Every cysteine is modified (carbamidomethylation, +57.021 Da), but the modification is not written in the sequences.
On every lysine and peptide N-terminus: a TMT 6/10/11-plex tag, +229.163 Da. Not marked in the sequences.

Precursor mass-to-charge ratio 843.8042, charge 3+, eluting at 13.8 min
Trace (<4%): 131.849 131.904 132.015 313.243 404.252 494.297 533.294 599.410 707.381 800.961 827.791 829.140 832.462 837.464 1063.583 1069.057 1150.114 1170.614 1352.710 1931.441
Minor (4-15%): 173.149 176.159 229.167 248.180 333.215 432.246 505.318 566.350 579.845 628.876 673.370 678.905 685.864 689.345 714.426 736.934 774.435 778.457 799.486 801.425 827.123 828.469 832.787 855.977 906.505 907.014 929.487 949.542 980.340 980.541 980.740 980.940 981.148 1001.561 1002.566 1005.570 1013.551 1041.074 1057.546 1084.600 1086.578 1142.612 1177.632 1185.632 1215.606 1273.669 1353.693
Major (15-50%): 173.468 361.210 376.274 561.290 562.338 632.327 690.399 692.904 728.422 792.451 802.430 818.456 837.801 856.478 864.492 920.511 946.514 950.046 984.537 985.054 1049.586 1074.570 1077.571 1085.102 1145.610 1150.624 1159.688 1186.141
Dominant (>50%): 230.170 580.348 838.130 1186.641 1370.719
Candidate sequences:
- MAEAGIKPQAQQQQGEK | 0.99
Formula: C100[13C]12H188N27[15N]3O33S; Error: -3.2 ppm; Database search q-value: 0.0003; Precursor neutral mass: 2528.391 Da; Residues whose order the peaks leave open: none
Fragment ions: 230.170 whole tag, 333.215 a(1), 361.210 b(1), 376.274 y(1), 404.252 a(2), 432.246 b(2), 505.318 y(2), 533.294 a(3), 561.290 b(3), 562.338 y(3), 580.348 b(7) 2+, 599.410 internal-AGIK, 628.876 b(8) 2+, 632.327 b(4), 673.370 y(4)-NH3, 685.864 y(10) 2+, 689.345 b(5), 690.399 y(4), 692.904 b(9) 2+, 728.422 b(10) 2+, 774.435 a(6), 792.451 b(11) 2+, 801.425 y(5)-NH3, 802.430 b(6), 818.456 y(5), 837.801 p-H2O 3+, 838.130 p-NH3 3+, 855.977 y(11)-NH3 2+, 856.478 b(12) 2+, 864.492 y(11) 2+, 920.511 b(13) 2+, 929.487 y(6)-NH3, 946.514 y(6), 949.542 y(13) 2+, 950.046 y(13) 2+ isotope, 984.537 b(14) 2+, 1041.074 y(15)-NH3 2+, 1049.586 y(15) 2+, 1057.546 y(7)-NH3, 1069.057 b(16)-NH3 2+, 1074.570 y(7), 1077.571 b(16) 2+, 1085.102 y(16) 2+, 1145.610 y(8), 1159.688 b(7), 1273.669 y(9), 1352.710 y(10)-H2O, 1353.693 y(10)-NH3, 1370.719 y(10)

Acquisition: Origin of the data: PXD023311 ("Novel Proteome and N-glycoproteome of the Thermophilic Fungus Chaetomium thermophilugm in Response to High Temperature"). Organism: Thermochaetoides thermophila. Conditions of this sample: strain: CGMCC 3.17990; material: mycelium; medium: CCM medium; time: 3 days growth; temperature: 30, 50 and 55 °C mixed in one TMT set; fraction: 4. The enzyme used for digestion was trypsin. Mass spectrometer: Q Exactive Plus. Fragmentation method: HCD.